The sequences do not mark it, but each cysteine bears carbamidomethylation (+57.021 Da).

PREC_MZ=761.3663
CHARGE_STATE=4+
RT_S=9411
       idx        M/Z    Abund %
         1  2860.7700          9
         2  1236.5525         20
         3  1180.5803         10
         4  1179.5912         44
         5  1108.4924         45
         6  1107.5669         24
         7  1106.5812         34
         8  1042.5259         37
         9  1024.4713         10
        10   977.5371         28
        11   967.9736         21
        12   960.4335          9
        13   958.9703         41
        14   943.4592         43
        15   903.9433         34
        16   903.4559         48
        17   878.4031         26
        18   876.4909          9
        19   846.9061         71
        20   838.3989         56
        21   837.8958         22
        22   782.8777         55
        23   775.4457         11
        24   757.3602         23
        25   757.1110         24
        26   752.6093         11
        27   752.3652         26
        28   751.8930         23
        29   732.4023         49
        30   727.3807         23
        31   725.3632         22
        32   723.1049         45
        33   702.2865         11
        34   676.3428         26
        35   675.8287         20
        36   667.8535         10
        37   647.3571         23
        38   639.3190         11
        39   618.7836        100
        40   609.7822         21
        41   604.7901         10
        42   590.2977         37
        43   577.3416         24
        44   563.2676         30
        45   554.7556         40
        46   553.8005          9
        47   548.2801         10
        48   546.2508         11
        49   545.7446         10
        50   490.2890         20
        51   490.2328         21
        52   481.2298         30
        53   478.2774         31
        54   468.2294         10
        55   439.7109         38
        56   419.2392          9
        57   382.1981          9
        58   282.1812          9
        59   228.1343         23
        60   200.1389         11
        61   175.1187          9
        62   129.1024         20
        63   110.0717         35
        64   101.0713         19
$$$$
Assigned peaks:
* 175.1187 = y1 +R
* 419.2392 = y3 +ML
* 548.2801 = y4 +E
* 647.3571 = y5 +V
* 775.4457 = y6 +K
* 876.4909 = y7 +T
* 977.5371 = y8 +T
* 1106.5812 = y9 +E
* 553.8005 = y9(2+)
* 667.8535 = y11(2+) +DI
* 725.3632 = y12(2+) +D
* 782.8777 = y13(2+) +D
* 846.9061 = y14(2+) +Q
* 903.4559 = y15(2+) +L
* 490.2890 = b4
* 676.3428 = b6 +GE
* 382.1981 = b7(2+) +S
* 878.4031 = b8 +D
* 439.7109 = b8(2+)
* 490.2328 = b9(2+) +T
* 1108.4924 = b10 +E
* 554.7556 = b10(2+)
* 1236.5525 = b11 +Q
* 618.7836 = b11(2+)
* 837.8958 = y14-H2O(2+)
* 838.3989 = y14-NH3(2+)
* 958.9703 = y16-NH3(2+)
* 481.2298 = b9-H2O(2+)
* 545.7446 = b10-H2O(2+)
* 546.2508 = b10-NH3(2+)
* 609.7822 = b11-H2O(2+)
* 101.0713 = Q immonium
* 110.0717 = H immonium
Best hit: RPVHGESDTEQLQDDDIETTKVEMLR picked at isotope +1
Confidence: 0.80
Other candidates: RPVHGESDTEQLQ[+0.9840]DDDIETTKVEMLR (prob. 0.10)
Protein: Nuclear pore complex protein Nup85 (NUP85, Q9BW27) | Species: Homo sapiens | Observed mass: 3041.436 Da (M+1 peak)

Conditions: The sample derives from Homo sapiens. The study asks how miR-625-3p causes oxaliplatin resistance in colorectal cancer cells. HCT116 cells with doxycycline-inducible miR-625-3p or control shRNA were treated or not with 16 µM oxaliplatin. They were compared by triple-SILAC proteome and phosphoproteome profiling in two parallel experiments of three labelled conditions, each done in triplicate. Sample details: strain: HCT116; material: cells; medium: SILAC RPMI 1640 with dialysed fetal bovine serum; method: triple SILAC, Q Exactive DDA Top12 proteome. Enzymatic digestion was performed using trypsin. Fragmentation: HCD.